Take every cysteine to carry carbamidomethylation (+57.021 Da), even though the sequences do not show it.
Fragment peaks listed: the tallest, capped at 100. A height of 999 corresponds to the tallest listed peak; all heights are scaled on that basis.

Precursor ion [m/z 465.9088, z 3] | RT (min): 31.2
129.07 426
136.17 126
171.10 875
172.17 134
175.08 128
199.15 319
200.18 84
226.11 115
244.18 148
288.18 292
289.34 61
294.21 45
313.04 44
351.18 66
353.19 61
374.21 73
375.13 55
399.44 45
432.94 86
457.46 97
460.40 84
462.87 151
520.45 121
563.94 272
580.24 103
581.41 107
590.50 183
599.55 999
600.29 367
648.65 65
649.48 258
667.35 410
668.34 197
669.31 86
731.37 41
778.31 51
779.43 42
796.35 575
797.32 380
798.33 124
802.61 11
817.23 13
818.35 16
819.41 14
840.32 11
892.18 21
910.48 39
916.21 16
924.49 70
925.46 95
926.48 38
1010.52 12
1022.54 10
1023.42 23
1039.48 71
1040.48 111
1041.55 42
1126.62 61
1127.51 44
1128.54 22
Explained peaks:
175.08 y1+ +R
288.18 y2+ +L
580.24 y4+ +YE
667.35 y5+ +S
796.35 y6+ +E
924.49 y7+ +K
462.87 y7++
1039.48 y8+ +D
520.45 y8++
1126.62 y9+ +S
563.94 y9++
599.55 y10++ +A
648.65 y11++ +V
432.94 y11+++
199.15 b2+ +VV
600.29 b6+
778.31 y6-H2O+
590.50 y10-H2O++
171.10 a2+
136.17 Y immonium
668.34 y5+ M+1
797.32 y6+ M+1
1127.51 y9+ M+1
Hits:
#1 VVASDKESYELR 99%
PTMs: none
Chemical formula: C60H98N16O22
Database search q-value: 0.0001
Taxon: Danio rerio
Order not fixed by the main ion series: Y9-E10

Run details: Sampled organism(s): Danio rerio. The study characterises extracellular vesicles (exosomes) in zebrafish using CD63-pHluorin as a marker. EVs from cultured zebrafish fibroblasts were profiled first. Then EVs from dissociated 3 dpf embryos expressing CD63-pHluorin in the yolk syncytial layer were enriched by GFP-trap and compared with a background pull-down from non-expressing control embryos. The peptides come from proteins digested with trypsin. Instrument used: LTQ Orbitrap. Fragmentation used: HCD. Fragment m/z values are accurate only to about 0.5.